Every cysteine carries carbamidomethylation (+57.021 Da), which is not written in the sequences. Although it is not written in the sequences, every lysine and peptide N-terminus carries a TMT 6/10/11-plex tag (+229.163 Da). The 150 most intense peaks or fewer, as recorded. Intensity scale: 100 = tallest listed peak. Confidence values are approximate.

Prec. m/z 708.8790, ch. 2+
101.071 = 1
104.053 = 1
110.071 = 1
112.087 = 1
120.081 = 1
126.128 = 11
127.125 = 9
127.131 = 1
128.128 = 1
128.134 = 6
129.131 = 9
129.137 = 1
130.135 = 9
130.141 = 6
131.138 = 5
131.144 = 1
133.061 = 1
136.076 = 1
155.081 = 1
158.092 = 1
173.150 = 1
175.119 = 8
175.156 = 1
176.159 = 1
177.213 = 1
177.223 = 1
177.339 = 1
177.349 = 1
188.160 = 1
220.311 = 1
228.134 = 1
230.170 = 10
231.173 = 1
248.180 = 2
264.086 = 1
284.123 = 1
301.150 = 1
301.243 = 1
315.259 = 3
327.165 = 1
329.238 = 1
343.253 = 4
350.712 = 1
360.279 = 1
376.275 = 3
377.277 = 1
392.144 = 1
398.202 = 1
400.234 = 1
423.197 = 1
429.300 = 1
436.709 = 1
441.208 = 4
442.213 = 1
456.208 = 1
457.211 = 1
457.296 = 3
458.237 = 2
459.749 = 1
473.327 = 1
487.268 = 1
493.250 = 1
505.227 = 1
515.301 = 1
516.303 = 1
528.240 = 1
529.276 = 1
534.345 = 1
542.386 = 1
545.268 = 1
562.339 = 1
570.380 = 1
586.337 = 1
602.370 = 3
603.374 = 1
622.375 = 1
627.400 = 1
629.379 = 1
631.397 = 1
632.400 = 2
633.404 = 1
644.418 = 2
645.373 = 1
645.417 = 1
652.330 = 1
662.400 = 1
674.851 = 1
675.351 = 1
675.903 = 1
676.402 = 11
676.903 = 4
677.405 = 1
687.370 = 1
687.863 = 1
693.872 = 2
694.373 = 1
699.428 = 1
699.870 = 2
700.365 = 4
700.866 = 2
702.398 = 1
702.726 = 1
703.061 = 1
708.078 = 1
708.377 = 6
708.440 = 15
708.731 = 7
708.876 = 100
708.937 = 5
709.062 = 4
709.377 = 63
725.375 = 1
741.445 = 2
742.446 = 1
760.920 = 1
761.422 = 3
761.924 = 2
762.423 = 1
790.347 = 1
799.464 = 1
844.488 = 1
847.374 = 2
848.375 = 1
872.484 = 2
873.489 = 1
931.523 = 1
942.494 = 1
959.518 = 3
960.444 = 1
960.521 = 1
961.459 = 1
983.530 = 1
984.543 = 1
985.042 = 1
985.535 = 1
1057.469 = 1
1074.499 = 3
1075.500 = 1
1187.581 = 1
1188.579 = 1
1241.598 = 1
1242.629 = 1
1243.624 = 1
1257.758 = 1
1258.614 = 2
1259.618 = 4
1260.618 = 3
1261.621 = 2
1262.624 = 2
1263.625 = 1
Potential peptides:
1. LNLGNMSPGER	99%
Theoretical neutral mass: 1415.7394 Da | Precursor mass error: +2.9 ppm | Intensity explained: 69% | Backbone bonds with an ion: 8 of 10 | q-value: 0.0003 | Source protein: Uncharacterized protein (DQK91_17765, A0A6P1ZCB2) | Organism: Oceanidesulfovibrio marinus | Order not shown by the fragments: P8-E10
Annotation: y1 at 175.119, y4 at 458.237, y5 at 545.268, y7 at 790.347, y8 at 847.374, y10 at 1074.499, b1 at 343.253, b2 at 457.296, b3 at 570.380, b4 at 627.400, b5 at 741.445, b6 at 872.484, b7 at 959.518, b10 at 1242.629, y1-NH3 at 158.092, y4-NH3 at 441.208, y5-NH3 at 528.240, y10-NH3 at 1057.469, b7-NH3 at 942.494, a1 at 315.259, a2 at 429.300, a3 at 542.386, a6 at 844.488, a7 at 931.523, precursor-H2O²⁺ at 699.870, precursor-NH3²⁺ at 700.365, precursor²⁺ at 708.876, internal PGE at 284.123, Imm-M at 104.053, Imm-R-NH3 at 112.087, tag ion at 230.170, reporter ion at 126.128, reporter ion at 127.125, reporter ion at 127.131, reporter ion at 128.128, reporter ion at 128.134, reporter ion at 129.131, reporter ion at 129.137, reporter ion at 130.135, reporter ion at 130.141, reporter ion at 131.138, reporter ion at 131.144, tag ion iso1 at 231.173, y4-NH3 iso1 at 442.213, precursor-NH3²⁺ iso1 at 700.866, precursor²⁺ iso1 at 709.377, b5 iso1 at 742.446, y8 iso1 at 848.375, b6 iso1 at 873.489, b7 iso1 at 960.521, y10 iso1 at 1075.500, b10 iso1 at 1243.624

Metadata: Derived from Oceanidesulfovibrio marinus. Conditions of this sample: run type: fraction series; strain: CS1; material: cells. Digestion was done with trypsin. Mass spectrometer Q Exactive Plus, fragmentation HCD.